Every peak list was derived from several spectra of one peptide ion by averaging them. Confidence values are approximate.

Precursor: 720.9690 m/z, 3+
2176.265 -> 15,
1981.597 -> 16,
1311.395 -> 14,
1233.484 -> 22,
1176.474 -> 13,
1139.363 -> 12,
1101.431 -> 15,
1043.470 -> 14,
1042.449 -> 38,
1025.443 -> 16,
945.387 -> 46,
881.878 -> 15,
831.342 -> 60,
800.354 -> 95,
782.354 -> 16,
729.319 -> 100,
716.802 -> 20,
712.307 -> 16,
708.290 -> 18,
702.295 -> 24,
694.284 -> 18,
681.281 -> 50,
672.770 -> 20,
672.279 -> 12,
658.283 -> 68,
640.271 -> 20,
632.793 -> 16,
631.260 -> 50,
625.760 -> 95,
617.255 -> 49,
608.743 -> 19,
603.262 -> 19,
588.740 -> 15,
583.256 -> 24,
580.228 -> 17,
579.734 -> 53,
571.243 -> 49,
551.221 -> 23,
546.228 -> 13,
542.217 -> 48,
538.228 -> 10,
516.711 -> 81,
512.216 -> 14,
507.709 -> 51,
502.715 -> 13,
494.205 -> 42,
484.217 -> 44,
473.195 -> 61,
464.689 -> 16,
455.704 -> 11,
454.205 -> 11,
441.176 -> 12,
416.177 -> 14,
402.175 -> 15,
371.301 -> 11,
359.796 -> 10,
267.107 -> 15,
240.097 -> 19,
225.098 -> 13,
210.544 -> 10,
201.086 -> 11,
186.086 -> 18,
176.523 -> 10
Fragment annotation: 484.217 y(4), 571.243 y(5) +S, 658.283 y(6) +S, 729.319 y(7) +A, 800.354 y(8) +A, 1042.449 y(11) +GGQ, 1025.443 y(21)++, 494.205 b(5), 631.260 b(6) +H, 702.295 b(7) +A, 831.342 b(8) +E, 416.177 b(8)++, 945.387 b(9) +N, 473.195 b(9)++, 516.711 b(10)++ +S, 1176.474 b(12) +SG, 588.740 b(12)++, 1233.484 b(13) +G, 617.255 b(13)++, 681.281 b(14)++ +Q, 716.802 b(15)++ +A, 201.086 y(2)-NH3, 640.271 y(6)-H2O, 782.354 y(8)-H2O, 455.704 y(9)-H2O++, 464.689 b(9)-NH3++, 507.709 b(10)-H2O++, 1101.431 b(11)-H2O, 551.221 b(11)-H2O++, 579.734 b(12)-H2O++, 580.228 b(12)-NH3++, 672.279 b(14)-H2O++, 672.770 b(14)-NH3++, 708.290 b(15)-NH3++, 603.262 a(6), 186.086 internal-GQ, 225.098 internal-SH, 267.107 internal-HE, 441.176 internal-SSHE, 1043.470 y(11) isotope
Best hit: Q[-17.0265]SGTHHAENSSGGQAASSHEQA 99%
PTMs: cyclisation to pyroglutamate on Q1
Calculated monoisotopic mass: 2159.8853 Da
Matched intensity: 75%
Cleavages seen: 15 of 21
Residues the ladder does not order: S2-H5, H19-A22

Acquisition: The sample material stems from Escherichia coli. MS2 fragmentation method: HCD.